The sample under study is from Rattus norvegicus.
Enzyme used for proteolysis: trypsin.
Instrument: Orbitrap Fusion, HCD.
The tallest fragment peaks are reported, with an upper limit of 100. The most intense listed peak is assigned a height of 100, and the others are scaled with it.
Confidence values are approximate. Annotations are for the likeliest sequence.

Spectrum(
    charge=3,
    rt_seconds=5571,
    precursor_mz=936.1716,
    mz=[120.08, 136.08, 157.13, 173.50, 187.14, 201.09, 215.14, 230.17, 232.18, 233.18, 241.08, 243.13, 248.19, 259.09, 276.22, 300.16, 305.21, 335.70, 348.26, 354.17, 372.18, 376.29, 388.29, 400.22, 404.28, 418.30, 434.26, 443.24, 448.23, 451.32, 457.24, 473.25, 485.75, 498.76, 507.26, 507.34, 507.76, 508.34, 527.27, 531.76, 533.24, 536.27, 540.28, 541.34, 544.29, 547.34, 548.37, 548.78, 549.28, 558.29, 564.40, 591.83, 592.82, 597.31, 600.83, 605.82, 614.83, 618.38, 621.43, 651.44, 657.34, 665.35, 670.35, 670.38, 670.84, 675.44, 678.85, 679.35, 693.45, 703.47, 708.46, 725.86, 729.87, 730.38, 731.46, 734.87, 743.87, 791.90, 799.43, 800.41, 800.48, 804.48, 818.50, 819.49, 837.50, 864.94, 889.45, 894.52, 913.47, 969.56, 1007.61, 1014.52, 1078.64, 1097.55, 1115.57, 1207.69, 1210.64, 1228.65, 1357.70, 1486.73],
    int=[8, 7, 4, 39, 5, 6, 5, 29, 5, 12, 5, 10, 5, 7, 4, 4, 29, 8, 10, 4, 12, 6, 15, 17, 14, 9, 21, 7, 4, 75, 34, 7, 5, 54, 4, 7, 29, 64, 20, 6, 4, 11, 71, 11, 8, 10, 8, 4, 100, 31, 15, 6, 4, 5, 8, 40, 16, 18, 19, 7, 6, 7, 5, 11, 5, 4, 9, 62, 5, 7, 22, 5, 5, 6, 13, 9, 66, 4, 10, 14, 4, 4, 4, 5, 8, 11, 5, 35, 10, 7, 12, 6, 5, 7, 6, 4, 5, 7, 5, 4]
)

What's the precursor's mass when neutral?
2805.493 Da, i.e. (m/z − 1.00728) × 3.

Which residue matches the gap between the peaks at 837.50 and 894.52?
gap=57.02; residue=glycine (G); residue mass=57.02

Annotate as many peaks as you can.
451.32 [y1]; 508.34 [y2]; 621.43 [y3]; 708.46 [y4]; 837.50 [y5]; 894.52 [y6]; 1007.61 [y7]; 1078.64 [y8]; 1207.69 [y9]; 404.28 [b1]; 541.34 [b2]; 670.38 [b3]; 335.70 [b3++]; 799.43 [b4]; 400.22 [b4++]; 913.47 [b5]; 457.24 [b5++]; 1014.52 [b6]; 507.76 [b6++]; 1115.57 [b7]; 558.29 [b7++]; 1228.65 [b8]; 614.83 [b8++]; 1357.70 [b9]; 679.35 [b9++]; 1486.73 [b10]; 743.87 [b10++]; 800.41 [b11++]; 864.94 [b12++]; 819.49 [y5-H2O]; 448.23 [b5-H2O++]; 498.76 [b6-H2O++]; 1097.55 [b7-H2O]; 549.28 [b7-H2O++]; 1210.64 [b8-H2O]; 605.82 [b8-H2O++]; 670.35 [b9-H2O++]; 734.87 [b10-H2O++]; 791.90 [b11-NH3++]; 376.29 [a1]; 187.14 [TI-CO internal]; 201.09 [EA internal]; 215.14 [TI internal]; 241.08 [EE-H2O internal]; 243.13 [IE internal]; 259.09 [EE internal]; 300.16 [LGE internal]; 354.17 [IEE-H2O internal]; 372.18 [IEE internal]; 305.21 [whole tag]; 670.84 [b9-H2O++ isotope]

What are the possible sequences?
[TMTpro]-VHEENTTIEELEALGESLGK[TMTpro] (prob. 0.99)

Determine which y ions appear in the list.
y1, y2, y3, y4, y5, y6, y7, y8 and y9.

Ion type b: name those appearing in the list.
b1, b2, b3, b4, b5, b6, b7, b8, b9, b10, b11 and b12.